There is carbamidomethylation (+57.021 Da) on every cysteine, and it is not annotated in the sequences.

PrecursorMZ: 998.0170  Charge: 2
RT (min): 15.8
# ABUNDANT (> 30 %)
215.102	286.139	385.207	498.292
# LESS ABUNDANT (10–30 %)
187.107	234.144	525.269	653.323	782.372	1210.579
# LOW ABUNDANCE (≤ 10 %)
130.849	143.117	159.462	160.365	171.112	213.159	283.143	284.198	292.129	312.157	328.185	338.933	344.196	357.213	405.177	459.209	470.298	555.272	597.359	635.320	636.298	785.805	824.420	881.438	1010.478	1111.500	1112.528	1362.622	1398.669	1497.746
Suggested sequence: DVAVLVSTVTEVEQYQSK 99%
Precursor mass error: -0.7 ppm | Intensity explained: 85% | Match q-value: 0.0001 | Observed mass: 1994.019 Da
Peak annotations:
143.117	internal-VA-CO
171.112	internal-VA
187.107	a(2)
213.159	internal-VL
215.102	b(2)
234.144	y(2)
284.198	internal-AVL
286.139	b(3)
292.129	internal-QY
344.196	y(3)-H2O
357.213	a(4)
385.207	b(4)
459.209	internal-TEVE
470.298	a(5)
498.292	b(5)
525.269	y(4)
597.359	b(6)
635.320	y(5)-H2O
636.298	y(5)-NH3
653.323	y(5)
782.372	y(6)
881.438	y(7)
1010.478	y(8)
1210.579	y(10)
1398.669	y(12)
1497.746	y(13)

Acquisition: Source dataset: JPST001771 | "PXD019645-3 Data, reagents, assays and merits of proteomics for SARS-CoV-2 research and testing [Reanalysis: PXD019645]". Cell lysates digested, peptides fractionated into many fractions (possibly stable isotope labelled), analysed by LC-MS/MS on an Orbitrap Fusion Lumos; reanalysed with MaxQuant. Recorded for this sample: material: cells. For digestion, trypsin was used. Spectra were acquired on Orbitrap Fusion Lumos.